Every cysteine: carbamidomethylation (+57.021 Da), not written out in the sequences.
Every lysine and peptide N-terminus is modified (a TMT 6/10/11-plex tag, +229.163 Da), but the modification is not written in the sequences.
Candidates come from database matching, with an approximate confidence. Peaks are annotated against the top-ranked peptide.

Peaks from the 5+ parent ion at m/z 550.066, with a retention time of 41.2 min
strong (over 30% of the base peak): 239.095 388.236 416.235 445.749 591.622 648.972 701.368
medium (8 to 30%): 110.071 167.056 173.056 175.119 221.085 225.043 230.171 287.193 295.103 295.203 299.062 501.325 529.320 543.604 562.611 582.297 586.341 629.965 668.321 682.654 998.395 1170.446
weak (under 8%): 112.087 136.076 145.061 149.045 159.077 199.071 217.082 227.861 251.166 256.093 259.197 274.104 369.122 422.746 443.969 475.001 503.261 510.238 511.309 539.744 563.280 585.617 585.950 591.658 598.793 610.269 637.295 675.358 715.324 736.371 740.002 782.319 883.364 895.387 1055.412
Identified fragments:
mz,ion
110.071,H immonium
112.087,R-17 immonium
145.061,internal-SG
159.077,internal-TG
173.056,internal-GD
175.119,y1
199.071,internal-DT-18
217.082,internal-DT
230.171,tag ion
256.093,internal-GDT-18
259.197,a1
274.104,internal-GDT
287.193,b1
295.203,y3^2
388.236,y5^2
416.235,b2
445.749,y6^2
501.325,a3
503.261,y7^2
511.309,b3-18
529.320,b3
543.604,y13^3
562.611,y14^3
582.297,y9^2
586.341,b4
591.622,y15^3
629.965,y16^3
648.972,y17^3
668.321,y11^2
682.654,y18^3
701.368,b5
740.002,y20^3
Best match: GEIGDTGDSGHRGDTGDDGEKGR (high)
Modifications: only the fixed ones; Chemical formula: C103[13C]8H178N34[15N]2O45; Calculated mass: 2745.2956 Da; Measured neutral mass: 2745.294 Da

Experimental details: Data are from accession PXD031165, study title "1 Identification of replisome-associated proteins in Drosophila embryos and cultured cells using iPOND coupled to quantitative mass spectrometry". The biological material was derived from Drosophila melanogaster. The proteins underwent trypsin digestion. Ions fragmented via HCD.